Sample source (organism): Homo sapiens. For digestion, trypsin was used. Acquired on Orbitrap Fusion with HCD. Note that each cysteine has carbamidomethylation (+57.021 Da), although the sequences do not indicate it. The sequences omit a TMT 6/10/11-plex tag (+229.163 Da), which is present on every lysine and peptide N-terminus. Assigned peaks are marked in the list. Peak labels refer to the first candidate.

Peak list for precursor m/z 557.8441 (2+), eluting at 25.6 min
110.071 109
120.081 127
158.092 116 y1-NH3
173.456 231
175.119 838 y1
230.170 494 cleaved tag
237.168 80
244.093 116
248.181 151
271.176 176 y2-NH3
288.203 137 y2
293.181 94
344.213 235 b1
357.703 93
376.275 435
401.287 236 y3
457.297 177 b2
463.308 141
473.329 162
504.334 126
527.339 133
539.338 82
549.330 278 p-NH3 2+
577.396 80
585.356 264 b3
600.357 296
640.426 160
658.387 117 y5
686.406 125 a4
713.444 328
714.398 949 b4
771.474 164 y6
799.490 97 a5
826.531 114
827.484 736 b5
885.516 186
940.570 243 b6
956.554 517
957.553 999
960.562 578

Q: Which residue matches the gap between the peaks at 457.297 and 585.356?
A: gap=128.059; residue=glutamine (Q); residue mass=128.059

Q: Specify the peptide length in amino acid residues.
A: A total of 7 residues.

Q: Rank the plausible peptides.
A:
1) NIQELIR (prob. 85%)
2) NIQELLR (prob. 10%)
Leucine and isoleucine cannot be told apart here.

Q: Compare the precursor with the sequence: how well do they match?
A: Taking 557.8427 as the calculated m/z, the error equals +2.5 ppm.

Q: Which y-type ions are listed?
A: y1, y2, y3, y5 and y6.

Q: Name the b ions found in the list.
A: b1, b2, b3, b4, b5 and b6.